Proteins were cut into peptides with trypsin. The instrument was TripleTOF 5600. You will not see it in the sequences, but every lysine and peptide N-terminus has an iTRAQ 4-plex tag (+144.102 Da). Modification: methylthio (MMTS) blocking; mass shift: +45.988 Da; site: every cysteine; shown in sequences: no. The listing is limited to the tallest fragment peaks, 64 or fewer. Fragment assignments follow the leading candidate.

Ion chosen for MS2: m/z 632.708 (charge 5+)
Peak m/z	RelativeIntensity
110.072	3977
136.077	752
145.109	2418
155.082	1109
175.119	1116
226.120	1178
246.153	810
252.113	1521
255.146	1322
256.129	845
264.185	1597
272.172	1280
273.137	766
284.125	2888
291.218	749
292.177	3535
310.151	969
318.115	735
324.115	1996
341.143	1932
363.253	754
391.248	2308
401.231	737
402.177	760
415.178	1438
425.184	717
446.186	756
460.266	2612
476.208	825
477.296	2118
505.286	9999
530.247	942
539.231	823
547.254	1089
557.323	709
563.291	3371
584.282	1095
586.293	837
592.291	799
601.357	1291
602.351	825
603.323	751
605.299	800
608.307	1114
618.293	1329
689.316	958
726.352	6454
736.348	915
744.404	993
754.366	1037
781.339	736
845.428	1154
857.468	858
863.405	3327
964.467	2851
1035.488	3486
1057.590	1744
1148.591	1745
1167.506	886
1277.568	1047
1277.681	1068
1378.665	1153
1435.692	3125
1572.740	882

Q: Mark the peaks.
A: 505.286 (b3) | 726.352 (y5) | 110.072 (imm(H)) | 292.177 (b1) | 1035.488 (y8) | 563.291 (y4) | 863.405 (y6) | 1435.692 (y12) | 284.125 (int PGE) | 964.467 (y7) | 145.109 (intact tag) | 391.248 (b2) | 477.296 (a3) | 341.143 (int PQD) | 1148.591 (y9) | 264.185 (a1) | 255.146 (y2-NH3) | 272.172 (y2) | 845.428 (b6) | 1378.665 (y11) | 175.119 (y1) | 155.082 (int PG) | 310.151 (int ATH) | 1572.740 (y13) | 602.351 (b4) | 402.177 (int THY) | 363.253 (a2) | 136.077 (imm(Y))

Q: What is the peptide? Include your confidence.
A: FVNPQDPGEMLTNHGTEIATHYYQPR
Match probability: 99%
Lower-ranked matches: -

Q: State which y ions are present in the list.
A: y1, y2, y4, y5, y6, y7, y8, y9, y11, y12 and y13.

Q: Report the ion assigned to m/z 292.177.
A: m/z 292.177 is identified as b1, representing the first residue (F), charge 1+.

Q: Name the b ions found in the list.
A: b1, b2, b3, b4 and b6.